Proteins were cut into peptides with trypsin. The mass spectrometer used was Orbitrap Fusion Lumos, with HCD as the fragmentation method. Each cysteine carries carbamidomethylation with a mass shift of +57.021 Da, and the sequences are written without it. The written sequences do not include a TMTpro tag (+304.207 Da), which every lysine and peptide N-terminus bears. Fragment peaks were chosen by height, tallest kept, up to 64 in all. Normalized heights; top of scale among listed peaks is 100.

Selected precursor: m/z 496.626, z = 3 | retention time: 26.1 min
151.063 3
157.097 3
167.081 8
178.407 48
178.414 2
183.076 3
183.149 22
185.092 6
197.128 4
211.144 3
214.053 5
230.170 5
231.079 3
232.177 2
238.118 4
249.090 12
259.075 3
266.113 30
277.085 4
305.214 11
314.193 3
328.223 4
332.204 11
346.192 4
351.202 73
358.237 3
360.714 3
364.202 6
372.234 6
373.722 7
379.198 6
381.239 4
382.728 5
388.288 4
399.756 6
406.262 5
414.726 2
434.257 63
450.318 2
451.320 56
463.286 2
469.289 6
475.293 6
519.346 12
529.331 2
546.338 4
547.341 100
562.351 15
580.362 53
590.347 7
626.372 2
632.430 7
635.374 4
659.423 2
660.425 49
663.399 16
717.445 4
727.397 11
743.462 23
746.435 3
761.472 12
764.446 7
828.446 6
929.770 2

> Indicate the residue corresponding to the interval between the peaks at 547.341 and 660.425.
Gap of 113.084 observed, consistent with residue mass 113.084 for leucine or isoleucine (L/I).

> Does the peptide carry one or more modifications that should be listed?
Yes - oxidation on M5.

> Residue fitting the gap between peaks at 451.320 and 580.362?
The observed gap, 129.042, agrees with the residue mass of glutamate (E), 129.043.

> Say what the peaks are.
y1 = 451.32, y2 = 580.36, y3 = 727.40, y3^2 = 364.20, y4 = 828.45, y4^2 = 414.73, b1 = 434.26, b2 = 547.34, b3 = 660.43, b4 = 761.47, y2-H2O = 562.35, y3-CH4SO = 663.40, y3-CH4SO^2 = 332.20, y4-CH4SO = 764.45, y4-CH4SO^2 = 382.73, b2-H2O = 529.33, b4-H2O = 743.46, a1 = 406.26, a2 = 519.35, a3 = 632.43, prec-CH4SO^3 = 475.29, internal TM(+15.99)-H2O = 231.08, internal TM(+15.99) = 249.09, internal M(+15.99)E-H2O = 259.08, internal M(+15.99)E = 277.09, internal ILT = 328.22, intact tag = 305.21

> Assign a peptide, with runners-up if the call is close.
EILTM(+15.99)EK (confidence 0.99)

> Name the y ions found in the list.
y1, y2, y3 and y4.

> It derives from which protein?
Kinetochore protein Spc24 (SPC24, Q8NBT2), residues 54 to 60.

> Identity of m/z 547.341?
Identity of m/z 547.341: b2 - the first 2 residues (EI), charge 1+.